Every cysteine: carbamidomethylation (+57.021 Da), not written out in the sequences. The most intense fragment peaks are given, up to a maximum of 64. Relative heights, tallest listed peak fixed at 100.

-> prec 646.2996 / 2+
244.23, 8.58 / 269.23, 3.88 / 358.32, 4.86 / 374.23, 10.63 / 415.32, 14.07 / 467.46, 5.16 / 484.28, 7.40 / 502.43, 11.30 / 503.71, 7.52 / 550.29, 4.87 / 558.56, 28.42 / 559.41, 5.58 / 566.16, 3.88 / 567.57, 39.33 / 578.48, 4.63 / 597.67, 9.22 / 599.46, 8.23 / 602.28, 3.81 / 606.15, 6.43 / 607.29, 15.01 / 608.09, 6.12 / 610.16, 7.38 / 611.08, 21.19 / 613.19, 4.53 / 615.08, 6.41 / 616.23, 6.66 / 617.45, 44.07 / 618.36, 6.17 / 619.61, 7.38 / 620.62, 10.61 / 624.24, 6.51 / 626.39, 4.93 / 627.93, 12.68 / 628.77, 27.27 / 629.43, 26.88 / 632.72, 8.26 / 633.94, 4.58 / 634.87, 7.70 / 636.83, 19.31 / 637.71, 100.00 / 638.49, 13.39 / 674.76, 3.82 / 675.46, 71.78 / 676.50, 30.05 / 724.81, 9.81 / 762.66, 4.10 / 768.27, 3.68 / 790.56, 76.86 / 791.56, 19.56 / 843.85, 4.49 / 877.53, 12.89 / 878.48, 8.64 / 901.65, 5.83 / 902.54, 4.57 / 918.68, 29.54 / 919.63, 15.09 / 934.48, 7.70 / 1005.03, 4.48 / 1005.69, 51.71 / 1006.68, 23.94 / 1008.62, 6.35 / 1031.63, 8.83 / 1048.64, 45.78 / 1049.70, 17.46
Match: ASQSQDPYGNPK
Estimated confidence: confident, 99%
Other contenders: -
Modifications: none
Molecular formula: C54H82N16O21
Calculated mass: 1290.5840 Da
Precursor error: +0.5 ppm
Matched intensity: 72%
Observed mass: 1290.585 Da
Order taken from the database: P11-K12
Explained peaks:
y2 244.23
b3-18 269.23
y3 358.32
b4 374.23
y4 415.32
b5 502.43
y10-18^2 558.56
y10^2 567.57
y5 578.48
b6-18 599.46
y11^2 611.08
b6 617.45
b6+i 618.36
precursor-18^2 637.71
y6 675.46
y6+i 676.50
y7 790.56
y7+i 791.56
b8 877.53
b8+i 878.48
y8-17 901.65
y8 918.68
y8+i 919.63
b9 934.48
y9 1005.69
y9+i 1006.68
b10-17 1031.63
b10 1048.64
b10+i 1049.70

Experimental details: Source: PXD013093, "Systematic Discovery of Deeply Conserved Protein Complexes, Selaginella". Taxon: Selaginella moellendorffii. Recorded for this sample: run type: fraction series; material: green tissue; extract: native protein extract, size exclusion chromatography; fraction: SEC fraction 30. Protease used: trypsin. For these measurements the instrument was Orbitrap Fusion Lumos. The fragment scans are low resolution (about ±0.5 m/z).